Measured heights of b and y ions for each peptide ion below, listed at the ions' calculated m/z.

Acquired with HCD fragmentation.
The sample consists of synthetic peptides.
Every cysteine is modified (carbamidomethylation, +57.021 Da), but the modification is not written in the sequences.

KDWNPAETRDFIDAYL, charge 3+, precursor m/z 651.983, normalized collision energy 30
ion 132.102: 50.98 (y(1))
ion 244.129: 4.00 (b(2))
ion 295.165: 26.00 (y(2))
ion 321.156: 2.00 (b(5)++)
ion 356.674: 2.00 (b(6)++)
ion 430.208: 3.00 (b(3))
ion 506.759: 1.00 (y(8)++)
ion 544.251: 8.00 (b(4))
ion 607.283: 4.00 (b(10)++)
ion 657.322: 2.00 (y(11)++)
ion 680.818: 11.00 (b(11)++)
ion 712.341: 1.00 (b(6))
ion 737.360: 11.00 (b(12)++)
ion 794.873: 62.01 (b(13)++)
ion 830.392: 100.00 (b(14)++)
ion 911.923: 26.00 (b(15)++)

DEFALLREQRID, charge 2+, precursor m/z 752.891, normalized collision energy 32
ion 245.077: 26.10 (b(2))
ion 392.145: 17.40 (b(3))
ion 463.182: 17.40 (b(4))
ion 531.289: 26.10 (y(4))
ion 576.266: 4.35 (b(5))
ion 629.831: 73.93 (b(10)++)
ion 630.857: 39.14 (y(10)++)
ion 660.331: 8.70 (y(5))
ion 686.373: 26.10 (b(11)++)
ion 695.378: 100.00 (y(11)++)
ion 845.452: 4.35 (b(7))
ion 974.494: 17.40 (b(8))

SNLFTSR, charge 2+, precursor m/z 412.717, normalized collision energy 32
ion 175.119: 37.99 (y(1))
ion 202.082: 91.02 (b(2))
ion 262.151: 13.00 (y(2))
ion 315.166: 5.00 (b(3))
ion 363.199: 89.99 (y(3))
ion 510.267: 100.00 (y(4))
ion 623.351: 66.02 (y(5))
ion 737.394: 5.00 (y(6))

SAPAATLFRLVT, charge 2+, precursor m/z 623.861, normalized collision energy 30
ion 120.066: 6.00 (y(1))
ion 159.076: 10.00 (b(2))
ion 219.134: 4.00 (y(2))
ion 256.129: 8.00 (b(3))
ion 327.166: 7.00 (b(4))
ion 398.203: 6.00 (b(5))
ion 458.256: 6.00 (b(9)++)
ion 488.319: 9.00 (y(4))
ion 499.251: 1.00 (b(6))
ion 514.798: 2.00 (b(10)++)
ion 544.827: 100.00 (y(10)++)
ion 580.345: 1.00 (y(11)++)
ion 635.388: 31.01 (y(5))
ion 748.472: 20.00 (y(6))
ion 849.519: 41.99 (y(7))
ion 915.505: 4.00 (b(9))
ion 920.556: 46.00 (y(8))
ion 991.594: 25.00 (y(9))
ion 1028.589: 9.00 (b(10))
ion 1088.646: 15.00 (y(10))
ion 1127.657: 2.00 (b(11))

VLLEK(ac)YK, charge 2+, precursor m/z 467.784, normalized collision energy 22
ion 147.113: 11.00 (y(1))
ion 213.160: 41.99 (b(2))
ion 310.176: 2.00 (y(2))
ion 326.244: 3.00 (b(3))
ion 361.708: 8.00 (y(5)++)
ion 418.250: 6.00 (y(6)++)
ion 480.282: 4.00 (y(3))
ion 609.324: 17.00 (y(4))
ion 722.408: 100.00 (y(5))
ion 835.492: 17.00 (y(6))

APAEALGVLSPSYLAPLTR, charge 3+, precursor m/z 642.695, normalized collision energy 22
ion 243.655: 15.38 (y(4)++)
ion 369.177: 7.69 (b(4))
ion 389.251: 10.25 (y(3))
ion 486.303: 71.78 (y(4))
ion 509.290: 100.00 (y(9)++)
ion 552.806: 20.51 (y(10)++)
ion 553.298: 20.51 (b(6))
ion 557.341: 71.78 (y(5))
ion 670.425: 58.98 (y(6))
ion 709.388: 38.45 (b(8))
ion 822.472: 30.76 (b(9))
ion 833.488: 23.07 (y(7))
ion 909.504: 35.89 (b(10))
ion 920.520: 17.94 (y(8))
ion 1017.573: 33.33 (y(9))
ion 1093.589: 10.25 (b(12))
ion 1104.605: 7.69 (y(10))
ion 1256.652: 10.25 (b(13))

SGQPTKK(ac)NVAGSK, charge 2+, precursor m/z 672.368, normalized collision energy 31
ion 145.061: 13.00 (b(2))
ion 147.113: 6.00 (y(1))
ion 234.145: 9.00 (y(2))
ion 273.119: 21.00 (b(3))
ion 291.166: 16.00 (y(3))
ion 362.203: 15.00 (y(4))
ion 461.272: 3.00 (y(5))
ion 487.785: 3.00 (y(9)++)
ion 536.311: 100.00 (y(10)++)
ion 575.315: 9.00 (y(6))
ion 628.852: 7.00 (y(12)++)
ion 745.420: 13.00 (y(7))
ion 873.515: 9.00 (y(8))
ion 974.563: 7.00 (y(9))
ion 982.532: 3.00 (b(9))
ion 1053.569: 10.00 (b(10))
ion 1071.616: 68.02 (y(10))
ion 1110.590: 3.00 (b(11))
ion 1197.622: 2.00 (b(12))

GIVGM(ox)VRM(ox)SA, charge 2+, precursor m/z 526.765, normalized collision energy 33
ion 171.113: 58.98 (b(2))
ion 177.087: 6.00 (y(2))
ion 270.181: 12.00 (b(3))
ion 290.150: 2.00 (y(5)++)
ion 324.122: 3.00 (y(3))
ion 327.203: 4.00 (b(4))
ion 363.667: 5.00 (y(6)++)
ion 392.178: 5.00 (y(7)++)
ion 441.712: 27.00 (y(8)++)
ion 474.238: 2.00 (b(5))
ion 480.223: 21.00 (y(4))
ion 579.292: 23.00 (y(5))
ion 726.327: 15.00 (y(6))
ion 729.408: 3.00 (b(7))
ion 783.349: 100.00 (y(7))
ion 882.417: 49.00 (y(8))

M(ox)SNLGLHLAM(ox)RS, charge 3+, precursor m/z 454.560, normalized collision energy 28
ion 106.050: 3.00 (y(1))
ion 205.097: 2.00 (y(3)++)
ion 235.075: 13.00 (b(2))
ion 262.151: 2.00 (y(2))
ion 297.157: 7.00 (y(5)++)
ion 349.118: 4.00 (b(3))
ion 365.687: 37.01 (y(6)++)
ion 385.187: 6.00 (b(7)++)
ion 409.186: 7.00 (y(3))
ion 422.229: 24.00 (y(7)++)
ion 441.729: 2.00 (b(8)++)
ion 450.740: 100.00 (y(8)++)
ion 462.202: 2.00 (b(4))
ion 480.223: 27.00 (y(4))
ion 507.282: 37.99 (y(9)++)
ion 519.223: 1.00 (b(5))
ion 564.303: 37.01 (y(10)++)
ion 593.308: 26.00 (y(5))
ion 607.819: 41.99 (y(11)++)
ion 632.307: 3.00 (b(6))
ion 730.366: 9.00 (y(6))
ion 900.472: 4.00 (y(8))

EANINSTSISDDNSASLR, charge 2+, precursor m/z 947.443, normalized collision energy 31
ion 175.119: 10.00 (y(1))
ion 201.087: 4.00 (b(2))
ion 288.203: 3.00 (y(2))
ion 315.130: 62.01 (b(3))
ion 375.235: 11.00 (y(3))
ion 428.214: 13.00 (b(4))
ion 446.272: 2.00 (y(4))
ion 533.304: 7.00 (y(5))
ion 542.257: 8.00 (b(5))
ion 629.289: 2.00 (b(6))
ion 647.347: 23.00 (y(6))
ion 730.337: 3.00 (b(7))
ion 762.374: 34.01 (y(7))
ion 877.401: 30.00 (y(8))
ion 930.453: 3.00 (b(9))
ion 964.433: 100.00 (y(9))
ion 1077.517: 29.00 (y(10))
ion 1164.549: 43.99 (y(11))
ion 1265.597: 28.00 (y(12))
ion 1352.629: 37.99 (y(13))
ion 1466.672: 40.99 (y(14))